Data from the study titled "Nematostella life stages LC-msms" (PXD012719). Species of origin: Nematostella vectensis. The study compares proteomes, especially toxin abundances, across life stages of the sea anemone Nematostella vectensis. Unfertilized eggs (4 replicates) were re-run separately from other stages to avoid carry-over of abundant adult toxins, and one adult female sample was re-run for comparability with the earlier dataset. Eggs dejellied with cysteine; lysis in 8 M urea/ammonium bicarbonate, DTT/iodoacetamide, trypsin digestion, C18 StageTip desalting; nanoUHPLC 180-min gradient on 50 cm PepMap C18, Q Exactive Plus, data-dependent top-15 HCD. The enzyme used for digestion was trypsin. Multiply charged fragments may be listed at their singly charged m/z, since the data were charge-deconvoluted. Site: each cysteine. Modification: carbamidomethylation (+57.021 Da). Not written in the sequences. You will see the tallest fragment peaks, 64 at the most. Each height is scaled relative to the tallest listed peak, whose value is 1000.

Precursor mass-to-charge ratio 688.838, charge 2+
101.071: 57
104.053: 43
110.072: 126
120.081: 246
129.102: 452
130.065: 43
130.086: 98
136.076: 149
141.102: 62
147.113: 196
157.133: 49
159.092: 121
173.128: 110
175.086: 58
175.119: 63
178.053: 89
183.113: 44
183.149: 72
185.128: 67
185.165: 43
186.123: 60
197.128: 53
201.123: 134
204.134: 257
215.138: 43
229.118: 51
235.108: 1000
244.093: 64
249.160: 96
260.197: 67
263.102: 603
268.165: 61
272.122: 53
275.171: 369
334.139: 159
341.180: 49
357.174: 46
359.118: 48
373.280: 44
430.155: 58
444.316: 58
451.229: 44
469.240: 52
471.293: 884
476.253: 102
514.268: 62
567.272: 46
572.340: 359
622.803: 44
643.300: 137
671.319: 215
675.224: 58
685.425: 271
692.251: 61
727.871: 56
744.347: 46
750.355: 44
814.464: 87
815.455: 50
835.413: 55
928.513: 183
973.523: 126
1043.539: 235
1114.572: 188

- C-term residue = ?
  Residue: lysine (K).

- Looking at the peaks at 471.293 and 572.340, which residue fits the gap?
  Here the gap is 101.047, a match for threonine (T) with its residue mass of 101.048.

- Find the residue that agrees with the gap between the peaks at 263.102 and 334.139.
  The spacing comes out at 71.037. That corresponds to alanine (A), residue mass 71.037.

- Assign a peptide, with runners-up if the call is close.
  DFADNELTPVAGK (prob. 0.99)

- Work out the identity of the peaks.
  147.11 is y(1) +K, 204.13 is y(2) +G, 275.17 is y(3) +A, 471.29 is y(5) +PV, 572.34 is y(6) +T, 685.43 is y(7) +L, 814.46 is y(8) +E, 928.51 is y(9) +N, 1043.54 is y(10) +D, 1114.57 is y(11) +A, 263.10 is b(2) +DF, 334.14 is b(3) +A, 692.25 is b(6) +DNE, 129.10 is y(1)-H2O, 130.09 is y(1)-NH3, 186.12 is y(2)-H2O, 675.22 is b(6)-NH3, 235.11 is a(2), 197.13 is internal PV, 215.14 is internal LT, 244.09 is internal NE, 268.17 is internal PVA, 357.17 is internal NEL, 359.12 is internal DNE, 430.16 is internal ADNE, 120.08 is imm(F)

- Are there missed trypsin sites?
  There are none.

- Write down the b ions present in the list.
  b2, b3 and b6.

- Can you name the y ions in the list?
  y1, y2, y3, y5, y6, y7, y8, y9, y10 and y11.

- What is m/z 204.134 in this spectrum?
  mz=204.134; ion=y(2); description=the last 2 residues (GK), charge 1+